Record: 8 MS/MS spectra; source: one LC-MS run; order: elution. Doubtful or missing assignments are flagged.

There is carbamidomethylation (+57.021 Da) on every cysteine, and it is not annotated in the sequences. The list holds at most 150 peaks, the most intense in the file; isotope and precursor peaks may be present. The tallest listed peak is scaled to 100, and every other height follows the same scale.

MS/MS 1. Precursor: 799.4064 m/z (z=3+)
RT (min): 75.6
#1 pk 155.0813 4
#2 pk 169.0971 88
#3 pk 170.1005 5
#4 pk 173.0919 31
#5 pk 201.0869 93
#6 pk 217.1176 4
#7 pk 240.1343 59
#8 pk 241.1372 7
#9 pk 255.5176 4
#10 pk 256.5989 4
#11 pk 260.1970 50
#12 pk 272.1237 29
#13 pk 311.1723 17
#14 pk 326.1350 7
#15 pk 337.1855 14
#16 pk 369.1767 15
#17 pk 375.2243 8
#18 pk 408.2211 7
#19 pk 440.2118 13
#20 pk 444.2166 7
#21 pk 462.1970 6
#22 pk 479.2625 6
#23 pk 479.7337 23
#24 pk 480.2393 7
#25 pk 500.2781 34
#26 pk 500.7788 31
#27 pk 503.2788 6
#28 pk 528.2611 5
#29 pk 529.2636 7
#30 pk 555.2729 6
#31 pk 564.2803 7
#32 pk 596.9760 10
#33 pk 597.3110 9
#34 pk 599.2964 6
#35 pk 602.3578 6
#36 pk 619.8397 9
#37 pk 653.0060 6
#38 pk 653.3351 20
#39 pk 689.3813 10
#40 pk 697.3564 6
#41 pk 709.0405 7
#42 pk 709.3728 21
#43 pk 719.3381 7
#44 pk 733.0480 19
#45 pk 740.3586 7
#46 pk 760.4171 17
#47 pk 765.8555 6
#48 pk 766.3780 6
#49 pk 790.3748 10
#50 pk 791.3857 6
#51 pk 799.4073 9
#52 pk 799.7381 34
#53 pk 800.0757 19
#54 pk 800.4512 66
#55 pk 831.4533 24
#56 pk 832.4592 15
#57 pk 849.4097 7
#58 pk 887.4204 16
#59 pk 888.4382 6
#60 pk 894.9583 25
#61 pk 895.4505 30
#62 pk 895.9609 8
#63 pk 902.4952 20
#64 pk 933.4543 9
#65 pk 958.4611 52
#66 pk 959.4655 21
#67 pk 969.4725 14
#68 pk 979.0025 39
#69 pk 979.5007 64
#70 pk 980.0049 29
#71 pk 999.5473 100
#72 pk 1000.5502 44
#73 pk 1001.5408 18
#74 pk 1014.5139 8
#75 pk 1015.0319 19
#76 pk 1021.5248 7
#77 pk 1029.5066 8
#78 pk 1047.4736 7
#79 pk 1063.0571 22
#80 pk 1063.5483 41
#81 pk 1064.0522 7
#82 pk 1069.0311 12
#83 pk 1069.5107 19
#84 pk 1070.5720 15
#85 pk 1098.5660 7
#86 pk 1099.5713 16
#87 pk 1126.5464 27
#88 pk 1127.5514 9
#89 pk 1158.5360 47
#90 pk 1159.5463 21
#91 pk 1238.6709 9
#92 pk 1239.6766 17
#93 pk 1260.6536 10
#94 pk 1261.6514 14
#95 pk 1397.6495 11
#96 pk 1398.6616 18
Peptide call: AEAPAPAPSESKPAAPAAASVQDIK with a sodium ion in place of a proton (+21.982 Da); the site is not settled (probable, 90%)
From protein: Dihydrolipoyllysine-residue acetyltransferase component of pyruvate dehydrogenase complex (aceF, Q59638)
Fragment matches: internal AP 169.0971 | internal AP 13C 170.1005 | a(2) 173.0919 | b(2) 201.0869 | internal APA 240.1343 | internal APA 13C 241.1372 | y(2) 260.1970 | b(3) 272.1237 | internal AAPA 311.1723 | internal APAP 337.1855 | b(4) 369.1767 | y(3) 375.2243 | internal PAAPA 408.2211 | b(5) 440.2118 | internal PAAPAA 479.2625 | y(10)^2 500.2781 | y(10)^2 13C 500.7788 | y(4) 503.2788 | y(5) 602.3578 | y(13)^2 619.8397 | y(6) 689.3813 | y(7) 760.4171 | prec^3 799.4073 | y(8) 831.4533 | y(8) 13C 832.4592 | y(18)^2 894.9583 | y(9) 902.4952 | y(20)^2 979.0025 | y(20)^2 13C 979.5007 | y(20)^2 13C2 980.0049 | y(10) 999.5473 | y(10) 13C 1000.5502 | y(21)^2 1014.5139 | y(22)^2 1063.0571 | y(11) 1070.5720 | y(23)^2 1098.5660 | b(12) 1158.5360 | b(12) 13C 1159.5463 | y(13) 1238.6709 | b(15) 1397.6495 | b(15) 13C 1398.6616

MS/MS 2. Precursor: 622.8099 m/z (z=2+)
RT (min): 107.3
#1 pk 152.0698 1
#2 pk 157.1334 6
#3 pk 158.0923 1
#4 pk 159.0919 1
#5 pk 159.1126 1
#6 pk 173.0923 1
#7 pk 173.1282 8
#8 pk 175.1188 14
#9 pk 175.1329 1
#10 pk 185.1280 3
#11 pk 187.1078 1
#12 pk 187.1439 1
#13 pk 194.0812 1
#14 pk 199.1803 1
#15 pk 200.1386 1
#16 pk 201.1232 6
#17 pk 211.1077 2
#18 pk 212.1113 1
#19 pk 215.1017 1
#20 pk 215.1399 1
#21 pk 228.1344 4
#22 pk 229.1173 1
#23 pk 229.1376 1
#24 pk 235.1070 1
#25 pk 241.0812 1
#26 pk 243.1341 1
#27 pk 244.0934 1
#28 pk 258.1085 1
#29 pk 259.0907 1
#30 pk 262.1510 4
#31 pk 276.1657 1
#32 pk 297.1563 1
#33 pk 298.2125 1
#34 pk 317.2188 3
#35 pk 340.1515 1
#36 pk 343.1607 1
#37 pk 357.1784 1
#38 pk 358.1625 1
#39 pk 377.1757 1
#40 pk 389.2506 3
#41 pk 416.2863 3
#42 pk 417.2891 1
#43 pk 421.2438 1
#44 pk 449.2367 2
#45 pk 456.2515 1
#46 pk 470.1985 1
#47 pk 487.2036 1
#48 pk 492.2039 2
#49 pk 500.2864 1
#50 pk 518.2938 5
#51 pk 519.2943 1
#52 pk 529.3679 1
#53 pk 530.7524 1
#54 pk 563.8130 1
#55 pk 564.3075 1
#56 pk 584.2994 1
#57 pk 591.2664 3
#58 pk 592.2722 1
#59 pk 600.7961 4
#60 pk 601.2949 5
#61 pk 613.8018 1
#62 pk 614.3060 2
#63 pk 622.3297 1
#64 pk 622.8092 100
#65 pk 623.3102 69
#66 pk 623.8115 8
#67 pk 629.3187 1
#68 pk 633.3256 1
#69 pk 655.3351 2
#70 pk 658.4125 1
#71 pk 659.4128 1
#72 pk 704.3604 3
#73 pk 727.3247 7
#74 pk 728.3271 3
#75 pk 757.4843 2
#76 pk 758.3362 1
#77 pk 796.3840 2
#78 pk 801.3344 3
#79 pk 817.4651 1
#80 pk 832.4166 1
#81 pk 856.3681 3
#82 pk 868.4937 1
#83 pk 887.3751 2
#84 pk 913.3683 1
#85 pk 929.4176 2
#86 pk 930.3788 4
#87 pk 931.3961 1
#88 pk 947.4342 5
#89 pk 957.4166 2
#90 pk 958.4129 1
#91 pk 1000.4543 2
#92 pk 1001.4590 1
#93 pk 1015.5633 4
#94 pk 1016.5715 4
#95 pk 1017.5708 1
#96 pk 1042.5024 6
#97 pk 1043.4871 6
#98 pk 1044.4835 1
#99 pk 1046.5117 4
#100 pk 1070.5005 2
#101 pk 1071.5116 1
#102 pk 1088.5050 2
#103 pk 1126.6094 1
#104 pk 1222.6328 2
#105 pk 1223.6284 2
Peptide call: ALIEYDETLR with a sodium ion in place of a proton (+21.982 Da); the site is not settled (probable, 90%)
From protein: Small ribosomal subunit protein uS9 (rpsI, Q9HVY3)
Fragment matches: a(2) 157.1334 | y(1)-NH3 158.0923 | y(1) 175.1188 | b(2) 185.1280 | b(3) 298.2125 | y(3) 389.2506 | a(4) 421.2438 | b(4) 449.2367 | y(4)-H2O 500.2864 | y(4) 518.2938 | y(4) 13C 519.2943 | y(8)^2 530.7524 | prec-H2O^2 613.8018 | prec^2 622.8092 | prec^2 13C 623.3102 | prec^2 13C2 623.8115 | y(5) 633.3256 | b(6) 727.3247 | b(6) 13C 728.3271 | y(6) 796.3840 | b(7) 856.3681 | a(8) 929.4176 | y(7)-NH3 930.3788 | b(8) 957.4166 | b(8) 13C 958.4129 | a(9) 1042.5024 | b(9) 1070.5005 | b(9) 13C 1071.5116

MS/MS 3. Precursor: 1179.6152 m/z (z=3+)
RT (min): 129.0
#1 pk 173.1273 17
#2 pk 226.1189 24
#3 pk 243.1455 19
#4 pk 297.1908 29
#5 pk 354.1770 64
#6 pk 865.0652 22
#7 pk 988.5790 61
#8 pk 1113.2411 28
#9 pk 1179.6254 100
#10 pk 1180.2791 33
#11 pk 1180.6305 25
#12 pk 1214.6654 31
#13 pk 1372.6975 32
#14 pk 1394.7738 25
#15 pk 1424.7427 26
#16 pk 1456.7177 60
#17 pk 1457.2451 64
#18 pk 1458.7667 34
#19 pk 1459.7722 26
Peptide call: TVAPQQPAPQHTEAPVEPAKPM[Oxidation]PEPSLFQGLVK at M+1 (possible, 60%)
Fragment matches: a(2) 173.1273 | internal PAK 297.1908 | internal PQQ 354.1770 | y(9) 988.5790 | y(11) 1214.6654 | y(13)-CH4SO 1394.7738 | b(14) 1456.7177 | y(13) 1458.7667 | y(13) 13C 1459.7722

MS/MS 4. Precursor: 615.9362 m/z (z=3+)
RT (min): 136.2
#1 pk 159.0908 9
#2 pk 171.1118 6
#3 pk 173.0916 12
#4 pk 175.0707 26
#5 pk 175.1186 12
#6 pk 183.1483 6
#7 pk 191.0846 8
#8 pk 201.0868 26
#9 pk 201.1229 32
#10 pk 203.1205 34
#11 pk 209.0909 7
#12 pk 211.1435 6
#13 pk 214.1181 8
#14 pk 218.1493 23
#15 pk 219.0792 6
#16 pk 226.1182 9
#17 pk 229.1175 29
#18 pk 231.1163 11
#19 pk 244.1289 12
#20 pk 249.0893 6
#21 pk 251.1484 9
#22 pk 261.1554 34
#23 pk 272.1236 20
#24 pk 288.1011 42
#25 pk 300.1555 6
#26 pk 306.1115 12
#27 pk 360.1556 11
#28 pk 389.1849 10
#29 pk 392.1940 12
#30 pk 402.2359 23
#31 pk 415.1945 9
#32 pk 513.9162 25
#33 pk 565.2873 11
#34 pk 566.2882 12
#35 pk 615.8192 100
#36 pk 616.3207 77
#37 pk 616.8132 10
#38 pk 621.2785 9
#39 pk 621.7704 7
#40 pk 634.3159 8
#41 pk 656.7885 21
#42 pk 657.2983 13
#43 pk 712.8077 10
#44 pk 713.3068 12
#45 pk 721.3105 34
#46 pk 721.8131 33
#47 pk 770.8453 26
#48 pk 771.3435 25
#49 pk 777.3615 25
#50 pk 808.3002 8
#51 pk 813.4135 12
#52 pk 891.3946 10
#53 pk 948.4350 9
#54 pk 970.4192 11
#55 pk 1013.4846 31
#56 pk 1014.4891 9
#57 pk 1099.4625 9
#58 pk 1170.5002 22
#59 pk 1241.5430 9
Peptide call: SSMVEAAAEANEELMNK + a sodium ion in place of a proton (+21.982 Da) (site open) (probable, 90%)
From protein: Elongation factor G 1 (fusA, Q9HWD2)
Fragment matches: b(2) 175.0707 | internal AAA 214.1181 | y(2)-NH3 244.1289 | y(2) 261.1554 | internal EAA 272.1236 | b(3)-H2O 288.1011 | internal VEA 300.1555 | b(3) 306.1115 | internal MVE 360.1556 | y(3) 392.1940 | y(11)^2 621.2785 | y(5) 634.3159 | y(12)^2 656.7885 | y(13)-NH3^2 712.8077 | y(13)-NH3^2 13C 713.3068 | y(13)^2 721.3105 | y(13)^2 13C 721.8131 | y(14)^2 770.8453 | y(14)^2 13C 771.3435 | y(8) 970.4192 | y(9) 1099.4625 | y(10) 1170.5002 | y(11) 1241.5430

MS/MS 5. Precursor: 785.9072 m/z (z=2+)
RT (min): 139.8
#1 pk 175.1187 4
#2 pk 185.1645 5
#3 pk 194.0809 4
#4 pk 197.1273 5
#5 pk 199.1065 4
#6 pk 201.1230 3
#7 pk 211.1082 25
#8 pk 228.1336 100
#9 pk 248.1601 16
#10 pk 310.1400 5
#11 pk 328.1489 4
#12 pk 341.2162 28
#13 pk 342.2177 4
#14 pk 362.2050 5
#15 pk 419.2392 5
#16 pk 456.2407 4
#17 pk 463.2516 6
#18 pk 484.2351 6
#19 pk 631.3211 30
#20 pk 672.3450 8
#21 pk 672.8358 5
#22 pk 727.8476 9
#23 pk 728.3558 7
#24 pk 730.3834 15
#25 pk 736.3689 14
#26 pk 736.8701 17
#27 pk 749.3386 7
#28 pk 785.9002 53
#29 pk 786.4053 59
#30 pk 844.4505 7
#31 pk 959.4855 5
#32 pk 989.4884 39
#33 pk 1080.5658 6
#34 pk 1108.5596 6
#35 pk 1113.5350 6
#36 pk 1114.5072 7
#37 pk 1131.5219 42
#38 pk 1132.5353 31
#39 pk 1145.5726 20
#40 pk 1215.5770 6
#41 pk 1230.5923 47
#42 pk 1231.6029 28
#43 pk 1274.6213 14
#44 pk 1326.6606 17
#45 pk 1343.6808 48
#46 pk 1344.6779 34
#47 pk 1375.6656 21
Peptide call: VQLVGDDLFVTNTK and a sodium ion in place of a proton (+21.982 Da), position not fixed by the fragments (probable, 90%)
From protein: Enolase (eno, Q9HXZ5)
Fragment matches: internal VT 201.1230 | b(2)-NH3 211.1082 | b(2) 228.1336 | y(2) 248.1601 | b(3) 341.2162 | b(3) 13C 342.2177 | y(3) 362.2050 | y(4) 463.2516 | y(12)^2 672.3450 | y(13)-NH3^2 727.8476 | y(13)-NH3^2 13C 728.3558 | y(13)^2 736.3689 | y(13)^2 13C 736.8701 | b(7) 749.3386 | prec^2 785.9002 | prec^2 13C 786.4053 | y(8) 959.4855 | a(10) 1080.5658 | b(10) 1108.5596 | y(10)-H2O 1113.5350 | y(10)-NH3 1114.5072 | y(10) 1131.5219 | y(11) 1230.5923 | y(11) 13C 1231.6029 | y(12)-NH3 1326.6606 | y(12) 1343.6808 | y(12) 13C 1344.6779

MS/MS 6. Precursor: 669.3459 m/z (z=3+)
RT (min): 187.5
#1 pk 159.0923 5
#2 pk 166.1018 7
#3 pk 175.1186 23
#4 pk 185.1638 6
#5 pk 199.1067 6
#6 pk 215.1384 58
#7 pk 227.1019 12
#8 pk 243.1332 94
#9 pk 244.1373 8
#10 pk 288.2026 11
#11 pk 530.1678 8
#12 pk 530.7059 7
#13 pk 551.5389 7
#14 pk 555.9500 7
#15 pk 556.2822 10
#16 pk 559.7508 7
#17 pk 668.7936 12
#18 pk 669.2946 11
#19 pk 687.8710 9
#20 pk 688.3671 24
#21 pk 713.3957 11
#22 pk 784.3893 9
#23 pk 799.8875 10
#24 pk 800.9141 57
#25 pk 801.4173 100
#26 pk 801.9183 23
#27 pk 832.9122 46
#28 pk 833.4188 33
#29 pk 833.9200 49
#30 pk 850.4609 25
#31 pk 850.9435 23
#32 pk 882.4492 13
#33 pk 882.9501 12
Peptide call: IEVPEIAEQLIDVM[Oxidation]AAAR + a sodium ion in place of a proton (+21.982 Da) (site open) (possible, 40%)
Fragment matches: y(1) 175.1186 | a(2) 215.1384 | b(2) 243.1332 | b(2) 13C 244.1373 | y(14)^2 784.3893 | y(15)-CH4SO^2 800.9141 | y(15)-CH4SO^2 13C 801.4173 | y(15)-CH4SO^2 13C2 801.9183 | y(15)^2 832.9122 | y(15)^2 13C 833.4188 | y(15)^2 13C2 833.9200 | y(16)^2 882.4492 | y(16)^2 13C 882.9501

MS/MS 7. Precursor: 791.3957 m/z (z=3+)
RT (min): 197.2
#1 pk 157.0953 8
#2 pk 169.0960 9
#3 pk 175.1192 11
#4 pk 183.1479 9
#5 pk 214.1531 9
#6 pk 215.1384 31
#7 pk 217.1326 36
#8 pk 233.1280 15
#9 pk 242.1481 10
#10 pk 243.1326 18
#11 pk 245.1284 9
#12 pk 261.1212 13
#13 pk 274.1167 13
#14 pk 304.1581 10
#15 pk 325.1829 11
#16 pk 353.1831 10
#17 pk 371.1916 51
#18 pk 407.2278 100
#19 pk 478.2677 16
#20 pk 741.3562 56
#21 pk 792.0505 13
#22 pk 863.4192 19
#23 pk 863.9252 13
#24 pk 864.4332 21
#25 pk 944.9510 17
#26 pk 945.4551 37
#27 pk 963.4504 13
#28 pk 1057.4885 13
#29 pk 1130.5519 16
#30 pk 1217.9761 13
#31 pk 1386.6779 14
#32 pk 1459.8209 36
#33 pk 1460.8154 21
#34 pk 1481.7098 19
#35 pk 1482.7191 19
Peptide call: IEQLYPFPEDDLAEVLAPYK, carrying a sodium ion in place of a proton (+21.982 Da) at an undetermined site (possible, 40%)
Fragment matches: internal AP 169.0960 | internal QL-CO 214.1531 | a(2) 215.1384 | internal PF-CO 217.1326 | internal YP-CO 233.1280 | internal QL 242.1481 | b(2) 243.1326 | internal PF 245.1284 | internal YP 261.1212 | b(3)-H2O 353.1831 | b(3) 371.1916 | y(3) 407.2278 | y(4) 478.2677 | y(13)^2 741.3562 | y(15)^2 863.4192 | y(15)^2 13C 863.9252 | y(15)^2 13C2 864.4332 | y(16)^2 944.9510 | y(16)^2 13C 945.4551 | y(13) 1481.7098 | y(13) 13C 1482.7191

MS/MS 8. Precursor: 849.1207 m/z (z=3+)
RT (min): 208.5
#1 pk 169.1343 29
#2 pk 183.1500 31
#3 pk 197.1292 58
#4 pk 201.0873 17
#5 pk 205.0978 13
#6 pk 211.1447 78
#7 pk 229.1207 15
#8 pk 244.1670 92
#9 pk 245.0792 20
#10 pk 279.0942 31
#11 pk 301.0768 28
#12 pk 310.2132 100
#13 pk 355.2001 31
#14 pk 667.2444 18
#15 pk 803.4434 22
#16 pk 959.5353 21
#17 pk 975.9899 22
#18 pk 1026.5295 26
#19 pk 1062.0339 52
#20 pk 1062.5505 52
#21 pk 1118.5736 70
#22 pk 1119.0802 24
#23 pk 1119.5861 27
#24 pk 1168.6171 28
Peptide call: LPVIATLDELDEAALMQILTEPK + a sodium ion in place of a proton (+21.982 Da) (site open) (possible, 40%)
Fragment matches: internal PV-CO 169.1343 | a(2) 183.1500 | internal PV 197.1292 | internal EA 201.0873 | b(2) 211.1447 | y(4)-NH3^2 229.1207 | y(2) 244.1670 | internal DE 245.0792 | b(3) 310.2132 | y(3)-H2O 355.2001 | y(8) 959.5353 | y(17)^2 975.9899 | y(19)^2 1062.0339 | y(20)^2 1118.5736 | y(20)^2 13C 1119.0802 | y(20)^2 13C2 1119.5861

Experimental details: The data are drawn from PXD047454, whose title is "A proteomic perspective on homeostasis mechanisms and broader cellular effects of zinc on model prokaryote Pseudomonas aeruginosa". Species sampled: Pseudomonas aeruginosa PAO1. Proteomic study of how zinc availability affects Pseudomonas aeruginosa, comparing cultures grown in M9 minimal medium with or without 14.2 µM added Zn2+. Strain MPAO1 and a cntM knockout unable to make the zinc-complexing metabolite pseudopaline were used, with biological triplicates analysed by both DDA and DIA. Proteins were cut into peptides with trypsin. Note that the instrument was Q Exactive.